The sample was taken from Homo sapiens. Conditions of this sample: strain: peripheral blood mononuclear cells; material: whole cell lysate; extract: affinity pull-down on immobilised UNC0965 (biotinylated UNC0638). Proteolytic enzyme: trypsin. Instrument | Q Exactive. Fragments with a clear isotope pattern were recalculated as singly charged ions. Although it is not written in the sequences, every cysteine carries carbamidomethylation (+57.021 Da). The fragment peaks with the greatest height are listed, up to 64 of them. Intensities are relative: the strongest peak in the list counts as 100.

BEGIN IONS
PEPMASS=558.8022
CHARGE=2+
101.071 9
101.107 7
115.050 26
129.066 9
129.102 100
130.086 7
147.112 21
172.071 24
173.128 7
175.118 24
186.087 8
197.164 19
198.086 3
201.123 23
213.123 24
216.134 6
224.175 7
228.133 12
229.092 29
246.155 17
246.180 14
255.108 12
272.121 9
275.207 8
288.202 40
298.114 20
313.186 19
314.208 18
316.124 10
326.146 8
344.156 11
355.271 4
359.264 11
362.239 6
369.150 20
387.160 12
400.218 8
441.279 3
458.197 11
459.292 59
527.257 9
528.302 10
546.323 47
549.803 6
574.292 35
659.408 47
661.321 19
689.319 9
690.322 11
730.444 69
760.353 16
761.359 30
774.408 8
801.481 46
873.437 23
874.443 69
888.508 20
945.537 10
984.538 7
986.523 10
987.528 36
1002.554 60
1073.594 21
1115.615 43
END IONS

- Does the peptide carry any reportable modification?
  Affirmative: carbamylation on the N-terminus.

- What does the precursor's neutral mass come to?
  1115.590 Da, obtained as 2 × (m/z − 1.00728).

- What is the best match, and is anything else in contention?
  * (+43.01)-AGGSAALSPSKK (90%)

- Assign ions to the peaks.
  147.112 y1
275.207 y2
362.239 y3
459.292 y4
546.323 y5
659.408 y6
730.444 y7
801.481 y8
888.508 y9
945.537 y10
1002.554 y11
115.050 b1
172.071 b2
229.092 b3
316.124 b4
387.160 b5
458.197 b6
129.102 y1-H2O
130.086 y1-NH3
441.279 y4-H2O
984.538 y11-H2O
298.114 b4-H2O
369.150 b5-H2O
549.803 parent-H2O²⁺
173.128 internal LS-CO
201.123 internal LS
216.134 internal SK
272.121 internal SPS
313.186 internal PSK
400.218 internal SPSK
101.107 imm(K)

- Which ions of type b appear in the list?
  b1, b2, b3, b4, b5 and b6.